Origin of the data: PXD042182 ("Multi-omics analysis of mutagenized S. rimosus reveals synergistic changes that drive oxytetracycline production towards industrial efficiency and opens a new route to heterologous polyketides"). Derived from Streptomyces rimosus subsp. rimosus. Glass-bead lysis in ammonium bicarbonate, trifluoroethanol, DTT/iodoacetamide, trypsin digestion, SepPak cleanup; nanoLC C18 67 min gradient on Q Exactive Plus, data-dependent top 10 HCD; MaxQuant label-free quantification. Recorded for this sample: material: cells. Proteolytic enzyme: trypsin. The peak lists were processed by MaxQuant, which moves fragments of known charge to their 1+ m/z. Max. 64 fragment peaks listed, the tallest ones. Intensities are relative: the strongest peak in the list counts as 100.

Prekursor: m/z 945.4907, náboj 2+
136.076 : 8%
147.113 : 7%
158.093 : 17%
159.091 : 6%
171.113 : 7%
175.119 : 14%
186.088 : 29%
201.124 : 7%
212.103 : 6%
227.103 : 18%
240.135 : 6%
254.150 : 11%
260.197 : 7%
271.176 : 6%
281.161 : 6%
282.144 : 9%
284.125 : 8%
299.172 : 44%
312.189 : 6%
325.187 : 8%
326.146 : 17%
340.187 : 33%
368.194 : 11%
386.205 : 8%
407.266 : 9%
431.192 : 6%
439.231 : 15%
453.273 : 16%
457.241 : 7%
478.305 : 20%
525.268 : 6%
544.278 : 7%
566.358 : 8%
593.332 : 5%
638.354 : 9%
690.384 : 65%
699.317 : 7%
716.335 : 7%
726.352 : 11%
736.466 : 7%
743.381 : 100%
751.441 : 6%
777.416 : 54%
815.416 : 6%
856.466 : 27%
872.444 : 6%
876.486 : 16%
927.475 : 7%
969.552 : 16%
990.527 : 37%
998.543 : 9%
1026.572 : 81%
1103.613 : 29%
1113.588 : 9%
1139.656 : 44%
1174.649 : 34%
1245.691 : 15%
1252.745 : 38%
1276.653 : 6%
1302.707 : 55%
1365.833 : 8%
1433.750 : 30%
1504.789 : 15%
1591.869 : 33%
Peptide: NALSAMGAALNVSPDAFLK 0.99
Mods: none | Precursor error: -2.6 ppm | Explained intensity: 50% | Backbone bonds with an ion: 17 of 18 | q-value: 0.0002 | Protein: Disulfide bond formation protein D (bdbD2, A0ABY3Z9U1) | Protein's organism: Streptomyces rimosus | Precursor neutral mass: 1888.967 Da | Residues the ladder does not order: N1-A2
Marked peaks: 147.113 (y1), 158.093 (a2), 186.088 (b2), 201.124 (int LS), 260.197 (y2), 271.176 (a3), 281.161 (b3-H2O), 282.144 (b3-NH3), 284.125 (int PDA), 299.172 (b3), 368.194 (b4-H2O), 386.205 (b4), 407.266 (y3), 431.192 (int PDAF), 439.231 (b5-H2O), 457.241 (b5), 478.305 (y4), 544.278 (int PDAFL), 593.332 (y5), 690.384 (y6), 699.317 (b8-NH3), 716.335 (b8), 777.416 (y7), 876.486 (y8), 990.527 (y9), 1103.613 (y10), 1174.649 (y11), 1245.691 (y12), 1302.707 (y13), 1433.750 (y14), 1504.789 (y15)